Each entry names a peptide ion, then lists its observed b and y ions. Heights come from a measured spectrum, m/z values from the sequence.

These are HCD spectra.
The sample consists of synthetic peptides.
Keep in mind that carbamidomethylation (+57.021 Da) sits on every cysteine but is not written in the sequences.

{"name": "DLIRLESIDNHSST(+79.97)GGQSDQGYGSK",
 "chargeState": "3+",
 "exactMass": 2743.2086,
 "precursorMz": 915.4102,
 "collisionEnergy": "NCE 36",
 "mz_values": [147.113, 229.118, 234.145, 256.129, 291.166, 454.230, 498.303, 511.251, 639.310, 653.841, 697.357, 740.430, 754.337, 827.462, 841.369, 940.546, 969.427, 995.947, 1055.573, 1083.470, 1169.616, 1306.675],
 "intensity_values": [25, 12, 20, 8, 43, 20, 13, 43, 26, 18, 20, 19, 7, 17, 19, 30, 11, 10, 92, 27, 100, 11],
 "ion": ["y1", "b2", "y2", "y5++", "y3", "y4", "b4", "y5", "y6", "b11++", "b12++", "b6", "y7", "b7", "y8", "b8", "y9", "b18++", "b9", "y11", "b10", "b11"]}

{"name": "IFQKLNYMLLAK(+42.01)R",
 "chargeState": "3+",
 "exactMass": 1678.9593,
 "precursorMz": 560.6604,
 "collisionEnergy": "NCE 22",
 "mz_values": [175.119, 261.160, 265.176, 321.719, 345.224, 387.239, 389.218, 416.262, 454.255, 468.770, 519.776, 529.346, 576.318, 630.397, 632.860, 642.430, 646.381, 710.411, 744.440, 773.470, 783.945, 907.504, 936.534, 1038.544, 1050.576, 1151.628, 1163.661],
 "intensity_values": [3, 18, 17, 17, 10, 6, 5, 66, 21, 2, 29, 100, 30, 2, 10, 92, 13, 81, 8, 14, 58, 39, 1, 35, 2, 18, 2],
 "ion": ["y1", "b2", "y4++", "y5++", "y2", "y6++", "b3", "y3", "b7++", "y7++", "b8++", "y4", "b9++", "b5", "b10++", "y5", "y10++", "y11++", "b6", "y6", "y12++", "b7", "y7", "b8", "y8", "b9", "y9"]}

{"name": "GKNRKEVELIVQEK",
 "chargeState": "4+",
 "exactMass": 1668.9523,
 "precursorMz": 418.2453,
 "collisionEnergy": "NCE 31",
 "mz_values": [147.113, 186.124, 252.145, 276.155, 314.510, 352.205, 404.214, 406.741, 456.268, 471.262, 503.282, 527.804, 584.346, 616.366, 713.405, 812.474, 941.516, 1054.600],
 "intensity_values": [8, 3, 5, 20, 2, 3, 18, 13, 2, 43, 63, 100, 18, 9, 5, 3, 6, 3],
 "ion": ["y1", "b2", "y4++", "y2", "b8+++", "b9+++", "y3", "b7++", "b4", "b8++", "y4", "b9++", "b10++", "y5", "b6", "b7", "b8", "b9"]}